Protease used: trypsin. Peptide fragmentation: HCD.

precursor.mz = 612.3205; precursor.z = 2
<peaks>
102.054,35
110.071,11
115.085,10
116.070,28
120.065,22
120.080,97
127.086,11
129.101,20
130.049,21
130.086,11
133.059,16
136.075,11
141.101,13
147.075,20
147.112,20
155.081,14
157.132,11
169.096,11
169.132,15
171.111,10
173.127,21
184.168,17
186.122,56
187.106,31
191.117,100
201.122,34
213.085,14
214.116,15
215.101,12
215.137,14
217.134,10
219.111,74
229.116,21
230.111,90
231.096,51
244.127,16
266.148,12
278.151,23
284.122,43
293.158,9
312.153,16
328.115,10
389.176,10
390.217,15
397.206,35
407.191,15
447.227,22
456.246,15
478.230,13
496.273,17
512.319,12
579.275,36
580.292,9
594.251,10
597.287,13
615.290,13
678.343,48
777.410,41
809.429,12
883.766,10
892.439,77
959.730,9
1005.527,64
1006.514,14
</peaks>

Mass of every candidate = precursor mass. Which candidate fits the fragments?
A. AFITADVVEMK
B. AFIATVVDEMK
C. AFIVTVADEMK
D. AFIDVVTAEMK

AFIDVVTAEMK, labeled D. In terms of matched b and y ions, the counts are 6 for A, 6 for B, 6 for C and 11 for D.

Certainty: 0.99
Explained peaks: 102.054 imm. E, 120.080 imm. F, 129.101 y1-H2O, 130.086 y1-NH3, 147.112 y1, 191.117 a2, 219.111 b2, 278.151 y2, 407.191 y3, 447.227 b4, 478.230 y4, 579.275 y5, 678.343 y6, 777.410 y7, 892.439 y8, 1005.527 y9